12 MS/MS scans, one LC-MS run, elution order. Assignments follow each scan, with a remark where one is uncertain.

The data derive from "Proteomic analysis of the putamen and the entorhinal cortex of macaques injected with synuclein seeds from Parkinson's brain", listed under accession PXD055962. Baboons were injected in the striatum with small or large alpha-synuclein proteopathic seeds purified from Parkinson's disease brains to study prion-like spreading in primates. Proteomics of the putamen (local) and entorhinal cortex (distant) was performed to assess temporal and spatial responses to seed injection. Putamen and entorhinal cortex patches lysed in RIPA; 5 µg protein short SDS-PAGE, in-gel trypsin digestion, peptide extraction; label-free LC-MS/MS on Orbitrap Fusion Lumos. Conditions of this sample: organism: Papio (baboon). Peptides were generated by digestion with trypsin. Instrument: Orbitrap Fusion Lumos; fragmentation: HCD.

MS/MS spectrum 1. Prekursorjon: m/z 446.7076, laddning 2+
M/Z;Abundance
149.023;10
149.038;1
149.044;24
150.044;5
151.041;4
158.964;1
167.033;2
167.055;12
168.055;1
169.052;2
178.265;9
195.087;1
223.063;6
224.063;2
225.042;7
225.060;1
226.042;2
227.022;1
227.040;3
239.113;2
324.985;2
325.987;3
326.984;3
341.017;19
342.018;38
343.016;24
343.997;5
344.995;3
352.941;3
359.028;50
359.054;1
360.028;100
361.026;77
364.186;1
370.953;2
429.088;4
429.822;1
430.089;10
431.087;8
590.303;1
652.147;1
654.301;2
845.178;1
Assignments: {"654.301": "y5", "239.113": "b2", "590.303": "y5-CH4SO"}
Candidate sequences:
1) THQFM(ox)GR	low

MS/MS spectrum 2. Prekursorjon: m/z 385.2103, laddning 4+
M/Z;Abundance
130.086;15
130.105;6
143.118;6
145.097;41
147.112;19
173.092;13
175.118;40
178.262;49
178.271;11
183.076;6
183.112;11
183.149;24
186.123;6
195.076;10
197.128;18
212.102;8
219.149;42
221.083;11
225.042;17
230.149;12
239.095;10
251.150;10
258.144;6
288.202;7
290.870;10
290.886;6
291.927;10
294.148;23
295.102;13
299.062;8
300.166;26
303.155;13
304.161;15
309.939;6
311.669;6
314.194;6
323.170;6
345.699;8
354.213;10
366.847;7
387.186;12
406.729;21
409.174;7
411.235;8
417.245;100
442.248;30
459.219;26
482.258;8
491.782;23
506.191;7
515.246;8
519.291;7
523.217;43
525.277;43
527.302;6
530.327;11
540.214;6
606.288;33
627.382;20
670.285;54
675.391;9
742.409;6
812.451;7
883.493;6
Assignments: {"417.245": "y3", "175.118": "y1", "627.382": "y5", "304.161": "y2", "387.186": "int(LTGD)", "314.194": "y5++", "742.409": "y6"}
Candidate sequences:
1) GEPGAILTGDIPLER	high

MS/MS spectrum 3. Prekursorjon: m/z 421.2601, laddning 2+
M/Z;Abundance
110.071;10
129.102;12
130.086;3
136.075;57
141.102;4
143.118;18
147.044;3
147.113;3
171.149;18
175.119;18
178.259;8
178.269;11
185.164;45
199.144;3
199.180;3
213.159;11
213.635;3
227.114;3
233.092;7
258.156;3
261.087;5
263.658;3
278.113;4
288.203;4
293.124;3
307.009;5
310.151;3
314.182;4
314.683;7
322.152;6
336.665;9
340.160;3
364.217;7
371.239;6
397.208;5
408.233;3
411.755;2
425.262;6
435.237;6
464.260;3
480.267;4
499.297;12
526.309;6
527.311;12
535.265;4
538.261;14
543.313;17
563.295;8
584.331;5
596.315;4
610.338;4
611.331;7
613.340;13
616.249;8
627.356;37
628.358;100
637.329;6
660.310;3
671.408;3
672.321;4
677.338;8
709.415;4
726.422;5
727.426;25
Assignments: {"543.313": "y5", "527.311": "b5", "129.102": "y1-H2O", "397.208": "b4-NH3", "130.086": "y1-NH3", "147.113": "y1"}
Candidate sequences:
1) KGLDIPAK	low

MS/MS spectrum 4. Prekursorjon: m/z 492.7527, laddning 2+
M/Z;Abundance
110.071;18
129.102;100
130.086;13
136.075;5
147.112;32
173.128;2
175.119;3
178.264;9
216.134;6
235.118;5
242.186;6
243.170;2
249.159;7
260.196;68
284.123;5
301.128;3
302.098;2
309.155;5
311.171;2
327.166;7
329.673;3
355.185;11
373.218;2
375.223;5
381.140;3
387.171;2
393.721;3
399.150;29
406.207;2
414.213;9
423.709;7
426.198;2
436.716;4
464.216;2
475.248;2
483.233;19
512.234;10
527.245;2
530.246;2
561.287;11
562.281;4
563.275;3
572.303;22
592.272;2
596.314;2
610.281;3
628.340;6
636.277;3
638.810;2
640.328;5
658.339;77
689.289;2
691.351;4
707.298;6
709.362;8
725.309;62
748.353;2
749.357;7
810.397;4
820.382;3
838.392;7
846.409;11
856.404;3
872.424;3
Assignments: {"129.102": "y1-H2O", "658.339": "y6", "260.196": "y2", "725.309": "b7", "147.112": "y1", "399.150": "int(PGED)", "130.086": "y1-NH3", "561.287": "y5", "512.234": "int(PGEDL)", "838.392": "b8", "327.166": "b3", "707.298": "b7-H2O", "216.134": "int(SK)", "242.186": "y2-H2O", "640.328": "y6-H2O", "284.123": "int(PGE)", "309.155": "b3-H2O", "375.223": "y3", "810.397": "a8", "610.281": "b6", "329.673": "y6++", "393.721": "y7++", "820.382": "b8-H2O", "406.207": "b4-H2O", "302.098": "int(GED)", "464.216": "b5-NH3", "592.272": "b6-H2O", "243.170": "y2-NH3"}
Candidate sequences:
1) (pyro)-QSKPGEDLK	very high

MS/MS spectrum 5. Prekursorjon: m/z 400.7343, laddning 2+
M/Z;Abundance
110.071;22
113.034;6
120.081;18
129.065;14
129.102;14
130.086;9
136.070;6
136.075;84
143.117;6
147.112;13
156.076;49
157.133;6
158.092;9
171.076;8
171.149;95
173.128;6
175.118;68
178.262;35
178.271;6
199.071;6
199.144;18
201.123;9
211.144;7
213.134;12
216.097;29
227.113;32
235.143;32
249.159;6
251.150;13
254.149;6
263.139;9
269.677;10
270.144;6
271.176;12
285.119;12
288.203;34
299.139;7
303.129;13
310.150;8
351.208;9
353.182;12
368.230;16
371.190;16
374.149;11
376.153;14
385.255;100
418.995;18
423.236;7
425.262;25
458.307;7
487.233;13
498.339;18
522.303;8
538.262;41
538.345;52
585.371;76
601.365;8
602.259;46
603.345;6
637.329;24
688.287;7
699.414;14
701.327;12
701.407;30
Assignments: {"385.255": "y3", "585.371": "y5", "175.118": "y1", "288.203": "y2", "216.097": "b2", "498.339": "y4", "368.230": "y3-NH3", "699.414": "y6", "303.129": "b3", "271.176": "y2-NH3", "285.119": "b3-H2O", "158.092": "y1-NH3", "199.071": "b2-NH3"}
Candidate sequences:
1) TNSLPLR	very high

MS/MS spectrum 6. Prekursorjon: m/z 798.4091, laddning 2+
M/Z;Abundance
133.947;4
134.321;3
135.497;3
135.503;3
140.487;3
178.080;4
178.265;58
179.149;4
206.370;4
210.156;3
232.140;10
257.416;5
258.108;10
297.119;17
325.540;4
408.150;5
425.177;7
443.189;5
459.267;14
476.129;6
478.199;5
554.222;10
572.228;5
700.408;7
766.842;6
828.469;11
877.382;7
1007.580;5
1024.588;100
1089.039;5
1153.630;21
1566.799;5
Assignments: {"1024.588": "y10", "1153.630": "y11", "297.119": "b3-H2O", "459.267": "y5", "828.469": "y8", "554.222": "b5-H2O", "232.140": "y2", "258.108": "int(QE)", "700.408": "y7", "425.177": "b4-H2O", "572.228": "b5", "443.189": "b4"}
Candidate sequences:
1) EGQQEPVQQLGAVGR	high

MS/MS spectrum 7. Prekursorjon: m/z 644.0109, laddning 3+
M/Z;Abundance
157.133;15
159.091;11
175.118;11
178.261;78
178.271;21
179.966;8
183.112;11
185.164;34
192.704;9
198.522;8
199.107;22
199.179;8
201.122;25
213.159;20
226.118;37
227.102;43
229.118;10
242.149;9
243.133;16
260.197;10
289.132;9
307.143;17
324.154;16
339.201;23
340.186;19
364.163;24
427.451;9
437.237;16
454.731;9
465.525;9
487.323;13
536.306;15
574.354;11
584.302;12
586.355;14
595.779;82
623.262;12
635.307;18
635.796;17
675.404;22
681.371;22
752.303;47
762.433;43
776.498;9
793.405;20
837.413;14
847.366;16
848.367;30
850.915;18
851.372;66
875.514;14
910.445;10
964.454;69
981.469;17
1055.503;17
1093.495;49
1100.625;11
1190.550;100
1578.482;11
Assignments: {"762.433": "y8", "185.164": "a2", "675.404": "y7", "213.159": "b2", "850.915": "y17-NH3++", "1055.503": "b10", "837.413": "b8-H2O", "875.514": "y9", "487.323": "y5", "574.354": "y6", "260.197": "y2"}
Candidate sequences:
1) VLEPMPSTAEISTSGAVLK	high

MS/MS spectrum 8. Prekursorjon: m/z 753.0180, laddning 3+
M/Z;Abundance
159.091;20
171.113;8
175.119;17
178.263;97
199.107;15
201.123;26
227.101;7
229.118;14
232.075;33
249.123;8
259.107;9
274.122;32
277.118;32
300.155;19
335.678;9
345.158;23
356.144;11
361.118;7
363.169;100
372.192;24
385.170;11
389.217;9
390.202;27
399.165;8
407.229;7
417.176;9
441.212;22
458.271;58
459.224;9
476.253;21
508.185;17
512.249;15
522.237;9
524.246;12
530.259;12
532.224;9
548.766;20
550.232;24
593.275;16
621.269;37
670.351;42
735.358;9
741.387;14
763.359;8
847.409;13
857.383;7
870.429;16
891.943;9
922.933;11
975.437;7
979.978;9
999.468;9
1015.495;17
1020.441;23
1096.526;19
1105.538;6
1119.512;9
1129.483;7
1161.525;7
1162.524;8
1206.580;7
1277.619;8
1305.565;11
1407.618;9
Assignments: {"458.271": "y4", "670.351": "y6", "548.766": "y10++", "159.091": "immonium W", "1096.526": "y10", "175.119": "y1", "870.429": "y8", "512.249": "int(LPDW)", "741.387": "y7", "356.144": "int(PEE)", "335.678": "y6++", "999.468": "y9", "763.359": "b7", "1162.524": "b10 iso1", "399.165": "int(PDW)", "1161.525": "b10", "975.437": "b9"}
Candidate sequences:
1) ATGYQELPDWPEEAPDPSVR	high

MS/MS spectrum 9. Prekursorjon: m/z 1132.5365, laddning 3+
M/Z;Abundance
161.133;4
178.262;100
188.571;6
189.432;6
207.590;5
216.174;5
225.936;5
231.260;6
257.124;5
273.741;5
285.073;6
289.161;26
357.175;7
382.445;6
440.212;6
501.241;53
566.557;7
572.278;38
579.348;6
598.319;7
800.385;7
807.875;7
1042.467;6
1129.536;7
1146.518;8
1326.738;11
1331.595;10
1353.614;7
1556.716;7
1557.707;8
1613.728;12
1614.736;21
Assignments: {"501.241": "y4", "572.278": "y5", "289.161": "y2", "1614.736": "y15 iso1", "1613.728": "y15", "1331.595": "y12", "1557.707": "y14 iso1", "1146.518": "y10", "598.319": "b5", "357.175": "b3", "800.385": "b7", "1556.716": "y14", "1129.536": "b10", "257.124": "int(QQ)"}
Candidate sequences:
1) VEQQLSDLDTPVQETVGPQGQDMTNIAPDNR	high

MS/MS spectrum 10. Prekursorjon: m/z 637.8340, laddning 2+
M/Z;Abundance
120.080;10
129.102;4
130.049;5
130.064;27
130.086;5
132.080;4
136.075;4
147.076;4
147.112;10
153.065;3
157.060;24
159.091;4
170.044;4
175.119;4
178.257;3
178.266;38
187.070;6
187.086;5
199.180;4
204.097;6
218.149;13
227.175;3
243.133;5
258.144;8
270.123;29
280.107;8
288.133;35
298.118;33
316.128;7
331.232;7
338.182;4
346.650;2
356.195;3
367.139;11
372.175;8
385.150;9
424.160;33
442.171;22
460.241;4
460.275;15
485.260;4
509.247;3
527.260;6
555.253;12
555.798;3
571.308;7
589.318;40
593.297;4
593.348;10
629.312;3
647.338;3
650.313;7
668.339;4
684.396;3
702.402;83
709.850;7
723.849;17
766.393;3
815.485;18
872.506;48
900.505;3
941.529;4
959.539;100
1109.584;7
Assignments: {"959.539": "y9", "702.402": "y6", "872.506": "y8", "589.318": "y5", "288.133": "a2", "298.118": "b2-H2O", "442.171": "b4-H2O", "815.485": "y7", "460.275": "y4", "218.149": "y2", "555.253": "b5-H2O", "147.112": "y1", "385.150": "b3-H2O", "258.144": "int(SGL)", "372.175": "int(LEE)", "316.128": "b2", "331.232": "y3", "571.308": "y5-H2O", "243.133": "int(LE)", "130.086": "y1-NH3", "485.260": "int(LLEE)", "668.339": "b6-H2O", "159.091": "immonium W", "129.102": "y1-H2O", "199.180": "int(LL-CO)", "941.529": "y9-H2O", "227.175": "int(LL)", "684.396": "y6-H2O"}
Candidate sequences:
1) EWSGLLEELAK	very high

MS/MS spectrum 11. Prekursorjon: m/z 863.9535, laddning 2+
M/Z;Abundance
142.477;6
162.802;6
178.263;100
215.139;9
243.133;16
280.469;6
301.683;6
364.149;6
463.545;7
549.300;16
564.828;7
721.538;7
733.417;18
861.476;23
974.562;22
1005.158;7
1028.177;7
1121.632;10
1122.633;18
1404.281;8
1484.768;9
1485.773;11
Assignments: {"861.476": "y8", "974.562": "y9", "733.417": "y7", "549.300": "y5", "243.133": "b2", "1485.773": "y13 iso1", "1121.632": "y10", "1484.768": "y13", "215.139": "a2", "364.149": "int(EFS)"}
Candidate sequences:
1) IEFSEFIQALSVTSR	high

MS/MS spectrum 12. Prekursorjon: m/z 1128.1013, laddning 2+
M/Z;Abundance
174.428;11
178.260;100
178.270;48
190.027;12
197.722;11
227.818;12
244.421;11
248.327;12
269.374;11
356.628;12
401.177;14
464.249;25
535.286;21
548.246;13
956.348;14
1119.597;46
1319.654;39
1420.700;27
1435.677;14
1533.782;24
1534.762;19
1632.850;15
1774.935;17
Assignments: {"1119.597": "parent-NH3++", "1319.654": "y11", "1420.700": "y12", "464.249": "b5-NH3", "1533.782": "y13", "535.286": "b6-NH3", "1774.935": "y16", "1632.850": "y14"}
Candidate sequences:
1) QPVGVAAVITPWNFPSAMITR	high